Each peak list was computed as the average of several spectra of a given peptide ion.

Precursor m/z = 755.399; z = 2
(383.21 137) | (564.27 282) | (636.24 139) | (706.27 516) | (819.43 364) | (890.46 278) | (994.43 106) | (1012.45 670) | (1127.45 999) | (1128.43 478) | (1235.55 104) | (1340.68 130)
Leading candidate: AVLVDHALASGEAEK 90%
Mods: none; Molecular formula: C65H108N18O23; Calculated monoisotopic mass: 1508.7835 Da; Bonds covered: 5 of 14; Order taken from the database: A1-V4, H6-A7, S10-K15
Interpreted peaks: b4 = 383.21; y11 2+ = 564.27; b7 = 706.27; b8 = 819.43; b9 = 890.46; y10-H2O = 994.43; y10 = 1012.45; y11 = 1127.45; y11 iso1 = 1128.43

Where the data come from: The biological material was derived from Zea mays. Fragmentation method: HCD. The fragment scans are low resolution (about ±0.5 m/z).